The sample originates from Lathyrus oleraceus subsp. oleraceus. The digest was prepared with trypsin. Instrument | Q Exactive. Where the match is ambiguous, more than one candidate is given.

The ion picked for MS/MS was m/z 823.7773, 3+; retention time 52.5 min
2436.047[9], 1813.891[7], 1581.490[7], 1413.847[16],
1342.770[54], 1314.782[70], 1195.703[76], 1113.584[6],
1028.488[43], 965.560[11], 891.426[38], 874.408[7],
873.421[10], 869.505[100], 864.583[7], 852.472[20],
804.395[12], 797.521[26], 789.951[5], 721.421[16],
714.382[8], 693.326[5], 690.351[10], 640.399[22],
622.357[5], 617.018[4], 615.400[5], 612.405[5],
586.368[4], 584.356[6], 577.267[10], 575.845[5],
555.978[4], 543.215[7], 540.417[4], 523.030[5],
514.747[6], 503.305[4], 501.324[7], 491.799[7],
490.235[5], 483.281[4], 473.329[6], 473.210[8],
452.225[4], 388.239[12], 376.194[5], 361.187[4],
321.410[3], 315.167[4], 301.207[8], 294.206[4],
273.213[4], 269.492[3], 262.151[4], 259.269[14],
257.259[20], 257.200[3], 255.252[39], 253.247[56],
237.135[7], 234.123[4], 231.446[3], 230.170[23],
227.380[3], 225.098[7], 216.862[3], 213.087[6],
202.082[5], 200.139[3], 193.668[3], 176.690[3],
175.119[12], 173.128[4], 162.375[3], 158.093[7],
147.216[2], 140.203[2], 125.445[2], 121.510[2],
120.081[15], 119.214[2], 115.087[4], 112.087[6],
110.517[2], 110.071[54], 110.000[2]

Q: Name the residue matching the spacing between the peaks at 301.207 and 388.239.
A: A residue mass of 87.032, that of serine (S), matches the observed gap of 87.032.

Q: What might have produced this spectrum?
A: (tmt)-ASIRPDIVNFVHSNISNNSR (confidence 99%)

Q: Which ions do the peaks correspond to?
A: 110.071 is Imm-H | 112.087 is Imm-R-17 | 120.081 is Imm-F | 158.093 is y1-17 | 175.119 is y1 | 202.082 is int SN | 213.087 is int PD | 225.098 is int HS | 230.170 is intact tag | 237.135 is int VH | 262.151 is y2 | 273.213 is a1 | 301.207 is b1 | 315.167 is int SNI | 361.187 is int VNF | 376.194 is y3 | 388.239 is b2 | 452.225 is int HSNI | 473.210 is y4-17 | 473.329 is a3 | 483.281 is b7-17^2 | 490.235 is y4 | 491.799 is b7^2 | 501.324 is b3 | 514.747 is y9^2 | 577.267 is y5 | 640.399 is b4-17 | 690.351 is y6 | 721.421 is b11^2 | 789.951 is b12^2 | 804.395 is y7 | 852.472 is b6-17 | 869.505 is b6 | 873.421 is y8-18 | 874.408 is y8-17 | 891.426 is y8 | 965.560 is b7-17 | 1028.488 is y9 | 1195.703 is b9 | 1342.770 is b10

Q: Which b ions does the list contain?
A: b1, b2, b3, b6, b7, b9, b10, b11 and b12.

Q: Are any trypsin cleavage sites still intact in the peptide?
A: Count: 0.